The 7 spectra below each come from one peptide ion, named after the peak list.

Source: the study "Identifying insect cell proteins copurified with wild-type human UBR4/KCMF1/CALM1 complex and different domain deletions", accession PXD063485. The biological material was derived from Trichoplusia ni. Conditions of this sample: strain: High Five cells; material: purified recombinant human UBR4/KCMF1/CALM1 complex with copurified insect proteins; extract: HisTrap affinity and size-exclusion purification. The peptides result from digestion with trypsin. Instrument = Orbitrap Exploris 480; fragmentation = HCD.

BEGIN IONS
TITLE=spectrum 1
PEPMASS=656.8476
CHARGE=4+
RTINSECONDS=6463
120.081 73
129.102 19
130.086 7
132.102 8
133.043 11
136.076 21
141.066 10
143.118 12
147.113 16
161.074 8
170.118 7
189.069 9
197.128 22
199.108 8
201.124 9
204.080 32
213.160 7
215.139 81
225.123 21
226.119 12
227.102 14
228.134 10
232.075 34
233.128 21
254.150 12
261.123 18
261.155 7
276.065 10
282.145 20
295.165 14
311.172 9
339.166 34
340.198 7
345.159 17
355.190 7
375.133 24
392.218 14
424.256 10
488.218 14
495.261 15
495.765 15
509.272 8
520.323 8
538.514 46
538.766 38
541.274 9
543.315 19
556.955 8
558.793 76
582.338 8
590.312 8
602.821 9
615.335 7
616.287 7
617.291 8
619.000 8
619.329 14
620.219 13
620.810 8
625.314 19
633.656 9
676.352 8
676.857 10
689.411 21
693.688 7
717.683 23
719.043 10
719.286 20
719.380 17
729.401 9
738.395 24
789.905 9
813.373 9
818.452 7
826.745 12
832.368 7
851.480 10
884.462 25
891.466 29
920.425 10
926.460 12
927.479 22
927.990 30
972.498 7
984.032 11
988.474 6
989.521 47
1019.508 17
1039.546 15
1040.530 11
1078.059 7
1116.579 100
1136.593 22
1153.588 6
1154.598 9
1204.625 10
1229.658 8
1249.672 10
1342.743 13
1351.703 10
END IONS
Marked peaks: y(1)+ +K 147.11, y(5)+ 689.41, y(7)+ +SD 891.47, y(9)+ +PQ 1116.58, y(9)++ 558.79, y(10)+ +I 1229.66, y(10)++ 615.34, y(11)+ +L 1342.74, y(14)++ +GHV 818.45, y(16)++ +SM 927.48, y(17)++ +L 984.03, y(19)++ +GM 1078.06, y(19)+++ 719.04, y(1)-H2O+ 129.10, y(1)-NH3+ 130.09, y(21)-NH3++ 1154.60, b(2)-H2O+ 225.12, b(3)-H2O+ 282.15, b(4)-H2O+ 339.17, b(6)-H2O+ 509.27, a(2)+ 215.14, internal LGG 228.13, y(19)+++ iso1 719.38
Candidate peptides: {"ELGGLGMLSMGHVLIPQSDLRWSK": "fairly confident, 90%"}

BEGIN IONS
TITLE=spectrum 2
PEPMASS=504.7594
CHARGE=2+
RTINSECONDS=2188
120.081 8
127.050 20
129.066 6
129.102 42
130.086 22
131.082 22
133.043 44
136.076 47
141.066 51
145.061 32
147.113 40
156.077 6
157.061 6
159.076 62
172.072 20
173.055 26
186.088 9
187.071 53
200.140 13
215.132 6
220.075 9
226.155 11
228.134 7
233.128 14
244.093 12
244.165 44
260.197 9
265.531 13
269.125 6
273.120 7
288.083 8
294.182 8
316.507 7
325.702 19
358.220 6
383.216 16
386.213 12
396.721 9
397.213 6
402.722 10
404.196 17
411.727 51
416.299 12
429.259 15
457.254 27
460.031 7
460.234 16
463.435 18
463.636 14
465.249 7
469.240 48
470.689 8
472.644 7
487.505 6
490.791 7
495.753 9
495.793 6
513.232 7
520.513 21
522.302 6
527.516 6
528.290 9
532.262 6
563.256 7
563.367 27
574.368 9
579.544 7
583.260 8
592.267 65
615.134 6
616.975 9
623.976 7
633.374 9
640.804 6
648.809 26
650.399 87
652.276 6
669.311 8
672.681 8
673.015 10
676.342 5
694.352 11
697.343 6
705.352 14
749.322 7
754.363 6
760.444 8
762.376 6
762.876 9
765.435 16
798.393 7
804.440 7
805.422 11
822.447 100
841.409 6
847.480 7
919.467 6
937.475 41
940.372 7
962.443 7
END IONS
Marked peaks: y(1)+ +K 147.11, y(2)+ +L 260.20, y(3)+ +R 416.30, y(4)+ +F 563.37, y(5)+ +S 650.40, y(5)++ 325.70, y(6)++ +D 383.22, y(7)+ +G 822.45, y(7)++ 411.73, y(8)+ +D 937.48, y(8)++ 469.24, b(2)+ +AD 187.07, b(3)+ +G 244.09, b(7)+ 749.32, y(1)-H2O+ 129.10, y(1)-NH3+ 130.09, y(5)-NH3+ 633.37, y(7)-H2O+ 804.44, y(7)-NH3+ 805.42, y(7)-H2O++ 402.72, y(8)-H2O+ 919.47, y(8)-H2O++ 460.23, a(2)+ 159.08, p-H2O++ 495.75, internal DG-CO 145.06, internal DG 173.06, internal DGD 288.08, imm. F 120.08
Candidate peptides: {"ADGDSFRLK": "confident, 99%"}

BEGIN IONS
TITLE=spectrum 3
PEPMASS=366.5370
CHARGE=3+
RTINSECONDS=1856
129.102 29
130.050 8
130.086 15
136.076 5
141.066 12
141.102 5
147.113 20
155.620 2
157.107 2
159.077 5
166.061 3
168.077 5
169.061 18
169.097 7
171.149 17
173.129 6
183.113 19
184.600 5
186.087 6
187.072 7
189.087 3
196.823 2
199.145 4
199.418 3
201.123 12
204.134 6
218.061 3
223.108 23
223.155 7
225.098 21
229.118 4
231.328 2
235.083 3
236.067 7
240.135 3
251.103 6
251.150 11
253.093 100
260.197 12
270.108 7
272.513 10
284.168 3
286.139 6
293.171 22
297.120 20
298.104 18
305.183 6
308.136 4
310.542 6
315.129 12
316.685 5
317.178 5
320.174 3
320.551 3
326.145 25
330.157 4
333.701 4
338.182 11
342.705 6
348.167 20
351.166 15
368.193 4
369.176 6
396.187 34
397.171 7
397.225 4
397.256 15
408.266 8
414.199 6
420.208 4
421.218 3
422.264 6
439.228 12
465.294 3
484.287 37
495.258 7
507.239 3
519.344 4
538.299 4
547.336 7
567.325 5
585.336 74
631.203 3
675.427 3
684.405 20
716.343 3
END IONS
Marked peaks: y(1)+ +K 147.11, y(2)+ +L 260.20, y(3)+ +H 397.26, y(4)+ +S 484.29, y(5)+ +T 585.34, y(5)++ 293.17, y(6)+ +V 684.41, y(6)++ 342.71, b(2)+ +QG 186.09, b(3)+ +E 315.13, b(4)+ +V 414.20, y(1)-H2O+ 129.10, y(1)-NH3+ 130.09, y(5)-H2O+ 567.33, y(5)-H2O++ 284.17, y(6)-H2O++ 333.70, b(2)-H2O+ 168.08, b(2)-NH3+ 169.06, b(3)-H2O+ 297.12, b(3)-NH3+ 298.10, b(4)-H2O+ 396.19, b(4)-NH3+ 397.17, b(5)-H2O+ 495.26, internal GEV 286.14, internal TSH-H2O 308.14, internal SHL-H2O 320.17, internal TSH 326.15, internal SHL 338.18, internal TSHL 439.23
Candidate peptides: {"QGEVVTSHLK": "confident, 99%"}

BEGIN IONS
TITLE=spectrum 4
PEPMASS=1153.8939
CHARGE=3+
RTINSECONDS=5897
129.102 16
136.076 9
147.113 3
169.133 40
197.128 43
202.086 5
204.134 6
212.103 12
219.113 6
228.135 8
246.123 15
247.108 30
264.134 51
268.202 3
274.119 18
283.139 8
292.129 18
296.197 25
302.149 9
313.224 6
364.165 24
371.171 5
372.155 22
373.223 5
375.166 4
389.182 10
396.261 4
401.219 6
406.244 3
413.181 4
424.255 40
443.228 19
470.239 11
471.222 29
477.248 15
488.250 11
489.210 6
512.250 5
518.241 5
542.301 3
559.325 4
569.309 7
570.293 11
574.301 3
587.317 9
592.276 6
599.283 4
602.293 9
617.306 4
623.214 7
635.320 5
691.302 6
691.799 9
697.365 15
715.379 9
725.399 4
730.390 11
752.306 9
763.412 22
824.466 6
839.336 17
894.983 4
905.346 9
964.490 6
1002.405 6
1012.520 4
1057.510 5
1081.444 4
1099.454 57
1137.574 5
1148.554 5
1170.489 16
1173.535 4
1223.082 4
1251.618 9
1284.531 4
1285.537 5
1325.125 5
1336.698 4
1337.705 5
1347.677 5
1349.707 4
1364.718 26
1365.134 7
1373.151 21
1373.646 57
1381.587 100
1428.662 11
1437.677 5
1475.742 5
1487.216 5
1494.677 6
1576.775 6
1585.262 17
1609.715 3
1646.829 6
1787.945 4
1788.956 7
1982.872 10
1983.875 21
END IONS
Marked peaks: y(1)+ +K 147.11, y(2)+ +G 204.13, y(3)+ +C[+57.0215] 364.17, y(4)+ +I 477.25, y(5)+ +D 592.28, y(6)+ +C[+57.0215] 752.31, y(7)+ +S 839.34, y(8)+ +Y 1002.41, y(9)+ +P 1099.45, y(10)+ +A 1170.49, y(11)+ +N 1284.53, y(12)+ +P 1381.59, y(12)++ 691.30, y(13)+ +I 1494.68, y(17)+ 1982.87, y(24)++ 1373.15, b(2)+ +QY 292.13, b(3)+ +P 389.18, b(4)+ +V 488.25, b(5)+ +V 587.32, b(6)+ +Q 715.38, y(1)-H2O+ 129.10, y(9)-H2O+ 1081.44, y(25)-NH3++ 1428.66, b(2)-H2O+ 274.12, b(3)-H2O+ 371.17, b(3)-NH3+ 372.16, b(4)-H2O+ 470.24, b(4)-NH3+ 471.22, b(5)-H2O+ 569.31, b(5)-NH3+ 570.29, b(6)-H2O+ 697.37, b(13)-H2O++ 730.39, a(2)+ 264.13, a(5)+ 559.33, internal PV-CO 169.13, internal PV 197.13, internal PN 212.10, internal VQ 228.14, internal QPG 283.14, internal PVV 296.20, internal PGF 302.15, internal FKP 373.22, internal PNY 375.17, internal PGFV 401.22, internal PVVQ 424.26, internal PNYN 489.21, internal PNYNI 602.29, internal PYSC[+57.0215]D 623.21, internal PGFVSF 635.32, imm. Y 136.08, y(12)++ iso1 691.80, y(11)+ iso1 1285.54, y(24)++ iso1 1373.65, y(17)+ iso1 1983.88
Candidate peptides: {"QYPVVQPGFVSFKPNYNIPNAPYSC[+57.0215]DIC[+57.0215]GK": "confident, 99%"}

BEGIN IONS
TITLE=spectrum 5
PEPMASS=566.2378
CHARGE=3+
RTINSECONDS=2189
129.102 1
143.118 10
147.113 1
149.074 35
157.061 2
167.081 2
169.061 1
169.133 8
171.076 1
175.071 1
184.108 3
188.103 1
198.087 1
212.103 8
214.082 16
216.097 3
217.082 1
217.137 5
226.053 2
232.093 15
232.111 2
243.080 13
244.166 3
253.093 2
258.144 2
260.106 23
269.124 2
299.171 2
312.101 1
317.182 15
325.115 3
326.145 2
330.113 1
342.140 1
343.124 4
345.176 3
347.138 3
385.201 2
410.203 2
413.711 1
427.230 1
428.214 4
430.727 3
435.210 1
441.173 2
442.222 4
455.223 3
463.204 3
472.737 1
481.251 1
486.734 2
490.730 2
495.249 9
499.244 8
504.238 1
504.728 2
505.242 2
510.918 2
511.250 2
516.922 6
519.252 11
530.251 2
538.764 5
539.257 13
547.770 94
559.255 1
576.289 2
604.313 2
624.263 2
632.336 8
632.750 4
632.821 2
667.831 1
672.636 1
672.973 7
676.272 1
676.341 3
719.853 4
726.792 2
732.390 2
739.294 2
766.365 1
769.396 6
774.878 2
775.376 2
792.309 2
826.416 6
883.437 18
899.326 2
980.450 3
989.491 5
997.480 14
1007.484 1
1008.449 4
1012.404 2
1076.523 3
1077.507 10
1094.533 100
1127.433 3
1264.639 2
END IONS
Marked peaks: y(1)+ +K 147.11, y(4)++ +C[+57.0215]TE 269.12, y(5)+ +S 624.26, y(6)+ +D 739.29, y(7)+ +C[+57.0215] 899.33, y(8)+ +I 1012.40, y(9)+ +D 1127.43, y(10)++ +H 632.75, y(11)++ +S 676.27, y(12)++ +T 726.79, y(13)++ +M 792.31, y(1)-H2O+ 129.10, y(2)-H2O+ 258.14, a(2)+ 217.14
Candidate peptides: {"LMTSHDIC[+57.0215]DSC[+57.0215]TEK": "fairly confident, 90%"}

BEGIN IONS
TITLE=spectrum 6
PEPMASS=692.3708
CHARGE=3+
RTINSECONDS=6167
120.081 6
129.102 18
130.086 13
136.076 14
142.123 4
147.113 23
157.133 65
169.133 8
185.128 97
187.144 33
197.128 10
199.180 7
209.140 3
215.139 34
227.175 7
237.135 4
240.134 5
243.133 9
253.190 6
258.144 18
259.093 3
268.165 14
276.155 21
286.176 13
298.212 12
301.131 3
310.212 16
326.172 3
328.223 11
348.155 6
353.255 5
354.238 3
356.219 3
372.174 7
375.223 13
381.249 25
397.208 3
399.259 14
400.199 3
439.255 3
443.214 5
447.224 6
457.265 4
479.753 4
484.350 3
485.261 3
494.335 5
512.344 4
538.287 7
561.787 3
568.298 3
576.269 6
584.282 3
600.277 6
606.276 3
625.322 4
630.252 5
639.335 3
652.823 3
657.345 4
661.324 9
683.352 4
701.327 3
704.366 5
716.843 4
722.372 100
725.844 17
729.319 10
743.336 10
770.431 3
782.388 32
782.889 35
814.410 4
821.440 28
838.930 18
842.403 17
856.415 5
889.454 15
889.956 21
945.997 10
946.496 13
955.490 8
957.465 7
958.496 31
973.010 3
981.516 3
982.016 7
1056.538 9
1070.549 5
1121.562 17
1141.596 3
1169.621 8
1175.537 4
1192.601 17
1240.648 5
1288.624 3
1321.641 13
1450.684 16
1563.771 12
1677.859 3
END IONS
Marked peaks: y(1)+ +K 147.11, y(2)+ +E 276.16, y(3)+ +V 375.22, y(4)+ +Y 538.29, y(5)+ +S 625.32, y(6)+ +P 722.37, y(7)+ +V 821.44, y(8)+ +H 958.50, y(8)++ 479.75, y(9)+ +Y 1121.56, y(10)+ +A 1192.60, y(11)+ +E 1321.64, y(11)++ 661.32, y(12)+ +E 1450.68, y(12)++ 725.84, y(13)+ +L 1563.77, y(13)++ 782.39, y(14)++ +I 838.93, y(15)++ +T 889.45, y(16)++ +L 946.00, y(17)++ +A 981.52, b(2)+ +IA 185.13, b(3)+ +L 298.21, b(4)+ +T 399.26, b(5)+ +I 512.34, y(1)-H2O+ 129.10, y(1)-NH3+ 130.09, y(2)-H2O+ 258.14, y(6)-H2O+ 704.37, y(12)-H2O++ 716.84, b(4)-H2O+ 381.25, b(5)-H2O+ 494.34, a(2)+ 157.13, a(5)+ 484.35, internal VP-CO 169.13, internal LT-CO 187.14, internal VP 197.13, internal IL-CO 199.18, internal HV-CO 209.14, internal LT 215.14, internal IL 227.18, internal HV 237.14, internal LE 243.13, internal EE 259.09, internal ALT-H2O 268.17, internal ALT 286.18, internal YH 301.13, internal LTI-H2O 310.21, internal LTI 328.22, internal PSY 348.16, internal ILE 356.22, internal LEE 372.17, internal YHV 400.20, internal LEEA 443.21, internal VPSY 447.22, internal TILE 457.27, internal ILEE 485.26, internal PSYVE 576.27, imm. Y 136.08, y(13)++ iso1 782.89, y(15)++ iso1 889.96, y(16)++ iso1 946.50, y(17)++ iso1 982.02
Candidate peptides: {"IALTILEEAYHVPSYVEK": "confident, 99%"}

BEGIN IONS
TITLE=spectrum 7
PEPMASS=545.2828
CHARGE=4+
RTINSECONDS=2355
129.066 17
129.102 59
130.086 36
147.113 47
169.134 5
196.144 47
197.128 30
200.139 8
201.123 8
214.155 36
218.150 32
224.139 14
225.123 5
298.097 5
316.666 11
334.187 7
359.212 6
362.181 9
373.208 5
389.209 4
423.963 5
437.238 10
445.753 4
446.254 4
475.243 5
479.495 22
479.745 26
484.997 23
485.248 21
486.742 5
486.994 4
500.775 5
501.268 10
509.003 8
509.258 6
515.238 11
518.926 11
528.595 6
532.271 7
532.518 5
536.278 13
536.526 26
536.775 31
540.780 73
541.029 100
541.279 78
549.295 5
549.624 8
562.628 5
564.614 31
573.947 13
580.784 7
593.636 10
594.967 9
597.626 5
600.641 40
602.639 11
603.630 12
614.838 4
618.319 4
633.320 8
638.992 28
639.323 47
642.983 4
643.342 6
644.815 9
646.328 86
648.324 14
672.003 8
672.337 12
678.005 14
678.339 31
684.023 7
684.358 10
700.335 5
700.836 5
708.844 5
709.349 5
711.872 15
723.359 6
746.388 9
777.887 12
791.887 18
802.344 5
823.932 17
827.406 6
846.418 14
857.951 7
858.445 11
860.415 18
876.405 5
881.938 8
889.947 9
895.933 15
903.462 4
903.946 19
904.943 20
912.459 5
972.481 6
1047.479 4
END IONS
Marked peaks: y(1)+ +K 147.11, y(2)+ +A 218.15, y(4)+ +C[+57.0215]H 515.24, y(8)+ 1047.48, y(9)++ +L 580.78, y(10)++ +Q 644.82, y(11)++ +Q 708.84, y(13)+++ +RI 562.63, y(14)+++ +N 600.64, y(15)+++ +H 646.33, y(15)++++ 485.00, y(16)+++ +I 684.02, b(7)++ 445.75, b(14)++ 912.46, b(16)+++ +HA 678.01, y(1)-H2O+ 129.10, y(1)-NH3+ 130.09, y(2)-H2O+ 200.14, y(2)-NH3+ 201.12, y(11)-NH3++ 700.34, b(2)-H2O+ 224.14, b(2)-NH3+ 225.12, b(3)-NH3+ 362.18, b(4)-H2O+ 475.24, b(5)-NH3++ 316.67, b(6)-NH3++ 373.21, b(7)-NH3++ 437.24, b(8)-H2O++ 500.78, b(8)-NH3++ 501.27, b(13)-NH3++ 823.93, b(14)-NH3++ 903.95, b(15)-NH3++ 972.48, a(2)+ 214.16, p-H2O++++ 540.78, p-NH3++++ 541.03, internal C[+57.0215]H 298.10, b(7)++ iso1 446.25, y(15)++++ iso1 485.25, p-NH3++++ iso1 541.28, b(16)+++ iso1 678.34, y(16)+++ iso1 684.36, y(11)-NH3++ iso1 700.84, y(11)++ iso1 709.35
Candidate peptides: {"QIHNRIQQLNFRDC[+57.0215]HAK": "confident, 99%"}